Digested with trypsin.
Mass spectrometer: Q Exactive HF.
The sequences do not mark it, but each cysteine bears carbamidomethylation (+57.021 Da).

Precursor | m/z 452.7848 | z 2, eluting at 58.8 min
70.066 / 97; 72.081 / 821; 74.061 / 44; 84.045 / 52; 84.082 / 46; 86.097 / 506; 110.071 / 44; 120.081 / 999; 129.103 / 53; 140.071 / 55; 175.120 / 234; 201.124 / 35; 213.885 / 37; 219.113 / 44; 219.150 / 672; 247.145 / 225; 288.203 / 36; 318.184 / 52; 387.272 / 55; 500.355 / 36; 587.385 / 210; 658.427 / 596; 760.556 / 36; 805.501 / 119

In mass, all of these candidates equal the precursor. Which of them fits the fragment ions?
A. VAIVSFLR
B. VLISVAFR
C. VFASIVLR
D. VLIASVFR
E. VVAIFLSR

C (VFASIVLR). Counting the matched b and y ions gives 3 for A, 2 for B, 9 for C, 2 for D and 2 for E.

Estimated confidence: firm
Interpreted peaks: 120.081 (F immonium); 72.081 (V immonium); 219.150 (a2); 658.427 (y6); 86.097 (L/I immonium); 175.120 (y1); 247.145 (b2); 587.385 (y5); 805.501 (y7); 387.272 (y3); 318.184 (b3); 219.113 (internal FA); 288.203 (y2); 500.355 (y4); 201.124 (internal SI)